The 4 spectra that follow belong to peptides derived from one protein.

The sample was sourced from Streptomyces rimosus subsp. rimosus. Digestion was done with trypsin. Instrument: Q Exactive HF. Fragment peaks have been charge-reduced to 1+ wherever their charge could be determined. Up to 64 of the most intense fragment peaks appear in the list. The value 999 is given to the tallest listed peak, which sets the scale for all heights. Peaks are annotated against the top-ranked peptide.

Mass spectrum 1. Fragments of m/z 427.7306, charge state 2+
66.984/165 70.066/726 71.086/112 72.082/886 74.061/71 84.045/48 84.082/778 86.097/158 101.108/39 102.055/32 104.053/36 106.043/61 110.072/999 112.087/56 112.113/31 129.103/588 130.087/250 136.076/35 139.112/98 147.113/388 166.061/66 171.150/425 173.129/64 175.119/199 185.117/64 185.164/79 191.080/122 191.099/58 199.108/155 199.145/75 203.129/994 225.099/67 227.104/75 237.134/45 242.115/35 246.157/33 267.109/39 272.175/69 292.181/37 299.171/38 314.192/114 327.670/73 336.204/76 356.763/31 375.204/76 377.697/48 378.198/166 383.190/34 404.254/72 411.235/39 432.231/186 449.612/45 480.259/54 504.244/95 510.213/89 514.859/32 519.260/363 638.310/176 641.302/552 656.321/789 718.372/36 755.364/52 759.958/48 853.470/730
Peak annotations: 147.113 y1; 375.204 y3; 432.231 y4; 519.260 y5; 656.321 y6; 378.198 y7++; 199.145 b2; 336.204 b3; 480.259 b5; 129.103 y1-H2O; 130.087 y1-NH3; 638.310 y6-H2O; 171.150 a2; 225.099 internal-HS; 237.134 internal-VH; 242.115 internal-SGP; 70.066 immonium P; 72.082 immonium V; 84.082 immonium K-NH3; 101.108 immonium K; 104.053 immonium M; 110.072 immonium H
Proposed sequence: VVHSGPMK
How sure: firm
Alternatives: none

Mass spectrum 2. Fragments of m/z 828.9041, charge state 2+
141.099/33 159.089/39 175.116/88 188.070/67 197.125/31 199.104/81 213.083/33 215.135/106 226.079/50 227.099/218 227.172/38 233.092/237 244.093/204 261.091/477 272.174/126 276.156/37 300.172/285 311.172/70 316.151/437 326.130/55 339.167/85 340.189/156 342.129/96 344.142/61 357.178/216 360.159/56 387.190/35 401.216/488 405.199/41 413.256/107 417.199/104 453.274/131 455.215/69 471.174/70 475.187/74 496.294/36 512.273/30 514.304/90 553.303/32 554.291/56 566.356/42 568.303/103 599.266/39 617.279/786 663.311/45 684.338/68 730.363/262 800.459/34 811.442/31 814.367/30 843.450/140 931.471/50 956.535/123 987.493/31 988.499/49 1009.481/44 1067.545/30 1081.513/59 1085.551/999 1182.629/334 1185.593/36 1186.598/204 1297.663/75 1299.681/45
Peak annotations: 276.156 y2; 405.199 y3; 617.279 y5; 730.363 y6; 843.450 y7; 956.535 y8; 1182.629 y10; 1297.663 y11; 261.091 b2; 360.159 b3; 475.187 b4; 814.367 b7; 387.190 y3-H2O; 599.266 y5-H2O; 340.189 internal-PEL; 342.129 internal-DPE; 453.274 internal-PELI; 455.215 internal-DPEL; 471.174 internal-PDEE; 566.356 internal-PELII
Proposed sequence: MEVDPELIIPDEEK
How sure: firm
Alternatives: none

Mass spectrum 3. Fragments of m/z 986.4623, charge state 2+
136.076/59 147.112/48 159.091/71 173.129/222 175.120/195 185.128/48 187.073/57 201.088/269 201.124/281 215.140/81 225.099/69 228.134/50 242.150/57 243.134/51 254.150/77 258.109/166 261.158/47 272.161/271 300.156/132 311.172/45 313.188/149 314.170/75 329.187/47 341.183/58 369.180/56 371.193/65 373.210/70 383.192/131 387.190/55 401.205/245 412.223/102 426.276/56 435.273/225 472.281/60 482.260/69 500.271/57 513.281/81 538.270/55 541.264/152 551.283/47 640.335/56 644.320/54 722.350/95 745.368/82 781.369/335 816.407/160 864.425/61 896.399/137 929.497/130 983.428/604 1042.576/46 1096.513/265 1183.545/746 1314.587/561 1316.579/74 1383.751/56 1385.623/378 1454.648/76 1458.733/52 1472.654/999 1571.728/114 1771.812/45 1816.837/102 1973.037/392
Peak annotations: 175.120 y1; 435.273 y3; 781.369 y6; 896.399 y7; 983.428 y8; 1096.513 y9; 1183.545 y10; 1314.587 y11; 1385.623 y12; 1472.654 y13; 1571.728 y14; 1771.812 y16; 201.124 b2; 272.161 b3; 401.205 b4; 500.271 b5; 1454.648 y13-H2O; 254.150 b3-H2O; 383.192 b4-H2O; 482.260 b5-H2O; 640.335 b7-H2O; 173.129 a2; 373.210 a4; 472.281 a5; 185.128 internal-IA; 187.073 internal-AD; 201.088 internal-AE; 261.158 internal-FL; 300.156 internal-AEV; 314.170 internal-IAE; 387.190 internal-AEVS
Proposed sequence: SIAEVSAMSISDC[Carbamidomethyl]ADFLR
How sure: firm
Alternatives: none

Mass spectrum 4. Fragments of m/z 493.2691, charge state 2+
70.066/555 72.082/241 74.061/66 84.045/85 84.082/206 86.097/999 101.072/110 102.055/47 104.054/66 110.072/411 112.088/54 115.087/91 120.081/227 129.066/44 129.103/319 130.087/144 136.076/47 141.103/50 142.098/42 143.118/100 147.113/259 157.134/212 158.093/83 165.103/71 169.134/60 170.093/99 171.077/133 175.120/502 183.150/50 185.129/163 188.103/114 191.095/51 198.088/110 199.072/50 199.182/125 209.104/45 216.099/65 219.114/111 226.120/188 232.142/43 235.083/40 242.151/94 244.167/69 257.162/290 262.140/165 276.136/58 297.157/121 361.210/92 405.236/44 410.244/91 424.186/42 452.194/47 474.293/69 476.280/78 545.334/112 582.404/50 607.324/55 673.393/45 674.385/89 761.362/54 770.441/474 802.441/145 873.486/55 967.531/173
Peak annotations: 147.113 y1; 262.140 y2; 361.210 y3; 474.293 y4; 545.334 y5; 673.393 y6; 770.441 y7; 216.099 b2; 129.103 y1-H2O; 130.087 y1-NH3; 198.088 b2-H2O; 199.072 b2-NH3; 424.186 b4-NH3; 607.324 b6-H2O; 101.072 a1; 188.103 a2; 157.134 internal-AI-CO; 185.129 internal-AI; 226.120 internal-PQ; 297.157 internal-PQA; 410.244 internal-PQAI; 70.066 immonium P; 72.082 immonium V; 84.045 immonium Q-NH3; 84.082 immonium K-NH3; 86.097 immonium L/I
Proposed sequence: QSPQAIVDK
How sure: firm
Alternatives: none

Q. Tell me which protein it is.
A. UvrABC system protein A (uvrA4, A0ABY3Z8P0).

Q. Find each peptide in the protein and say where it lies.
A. QSPQAIVDK (191-199), MEVDPELIIPDEEK (351-364), SIAEVSAMSISDCADFLR (492-509), VVHSGPMK (636-643).

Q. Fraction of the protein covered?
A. 5% of the sequence (49 out of 1082 residues).